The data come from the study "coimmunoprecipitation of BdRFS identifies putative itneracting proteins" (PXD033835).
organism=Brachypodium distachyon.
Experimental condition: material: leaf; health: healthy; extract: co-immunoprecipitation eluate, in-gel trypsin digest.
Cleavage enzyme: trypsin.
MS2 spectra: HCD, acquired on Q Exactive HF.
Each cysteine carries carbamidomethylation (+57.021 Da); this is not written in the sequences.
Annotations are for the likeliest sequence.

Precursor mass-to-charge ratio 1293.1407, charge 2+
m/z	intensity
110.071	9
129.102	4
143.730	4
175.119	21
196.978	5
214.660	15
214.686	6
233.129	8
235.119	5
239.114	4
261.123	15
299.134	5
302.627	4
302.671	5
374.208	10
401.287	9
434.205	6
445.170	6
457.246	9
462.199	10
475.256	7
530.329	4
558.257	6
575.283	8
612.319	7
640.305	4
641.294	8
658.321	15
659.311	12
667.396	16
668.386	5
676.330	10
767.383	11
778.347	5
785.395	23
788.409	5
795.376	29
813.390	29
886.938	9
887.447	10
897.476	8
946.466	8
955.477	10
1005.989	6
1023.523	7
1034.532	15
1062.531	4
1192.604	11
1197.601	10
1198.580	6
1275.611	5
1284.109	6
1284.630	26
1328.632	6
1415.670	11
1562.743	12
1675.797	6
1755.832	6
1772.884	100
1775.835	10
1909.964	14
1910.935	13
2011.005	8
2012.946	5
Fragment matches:
y14	1772.884
b7	813.390
b7-H2O	795.376
prec-NH3++	1284.630
a7	785.395
y1	175.119
y5	667.396
internal PY	261.123
y8	1034.532
b6-H2O	658.321
y15	1909.964
y12	1562.743
b6-NH3	659.311
y19++	1192.604
y11	1415.670
b6	676.330
y14++ isotope	887.447
y9	1197.601
b4	462.199
internal PYL	374.208
y15++	955.477
y3	401.287
y14++	886.938
immonium H	110.071
y16	2011.005
b5	575.283
y7	897.476
internal PY-CO	233.129
y15-H2O++	946.466
internal PYLT	475.256
b9	1023.523
prec-H2O++	1284.109
y14-NH3	1755.832
y13	1675.797
b4-NH3	445.170
y16++	1005.989
y10	1328.632
b5-NH3	558.257
a4	434.205
internal HP	235.119
b3	299.134
y17++	1062.531
internal TH	239.114
y4	530.329
Plausible peptides:
* NSPYLTHPIFSMYHTEHELLR (0.99)
Formula: C118H173N31O33S
Calculated mass: 2584.2533 Da
Mass error: +5.2 ppm
Share of listed intensity explained: 80%
Cleavages seen: 17 of 20
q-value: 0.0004
From protein: Glycine cleavage system P protein (LOC100845191, I1HQW3)
Protein positions: 528-548
Species: Brachypodium distachyon
Precursor neutral mass: 2584.267 Da
Stretches of unproven order: N1-S2, T15-E16